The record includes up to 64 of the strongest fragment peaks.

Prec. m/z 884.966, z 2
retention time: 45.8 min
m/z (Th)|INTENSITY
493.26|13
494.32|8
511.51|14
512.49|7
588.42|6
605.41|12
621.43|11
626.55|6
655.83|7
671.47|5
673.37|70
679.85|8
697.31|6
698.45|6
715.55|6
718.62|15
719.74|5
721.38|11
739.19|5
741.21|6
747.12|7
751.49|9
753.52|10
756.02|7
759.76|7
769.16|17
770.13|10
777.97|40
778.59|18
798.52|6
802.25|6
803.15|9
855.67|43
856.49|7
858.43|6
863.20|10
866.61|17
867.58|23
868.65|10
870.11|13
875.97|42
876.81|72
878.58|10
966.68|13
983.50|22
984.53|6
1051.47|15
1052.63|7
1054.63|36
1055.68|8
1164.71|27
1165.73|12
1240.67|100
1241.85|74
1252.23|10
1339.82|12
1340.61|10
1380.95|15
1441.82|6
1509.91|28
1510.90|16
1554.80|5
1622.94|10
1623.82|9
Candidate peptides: {"TLNTVWAQHLSEELK": "very high"}
Modifications: none; Formula: C79H125N21O25; Calculated mass: 1767.9155 Da
Ions assigned:
1240.67: y(10)
1241.85: y(10) isotope
855.67: y(7)
875.97: precursor-H2O++
777.97: y(13)++
1054.63: y(9)
1509.91: b(13)
1164.71: b(10)
983.50: y(8)
1510.90: b(13) isotope
1380.95: b(12)
718.62: y(6)
1051.47: b(9)
511.51: b(5)-H2O
966.68: y(8)-NH3
1339.82: y(11)
1165.73: b(10) isotope
605.41: y(5)
1622.94: b(14)
1623.82: b(14) isotope
1055.68: y(9) isotope
856.49: y(7) isotope
1052.63: b(9) isotope
698.45: b(6)-NH3
697.31: b(6)-H2O
984.53: y(8) isotope
626.55: b(11)++
588.42: y(5)-NH3
715.55: b(6)
1554.80: y(13)
719.74: y(6) isotope

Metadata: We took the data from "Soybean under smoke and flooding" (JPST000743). Conditions of this sample: organism: Glycine max. Proteins were cut into peptides with trypsin. Instrument | LTQ Orbitrap. Fragment masses are of low resolution, good to about 0.5 m/z.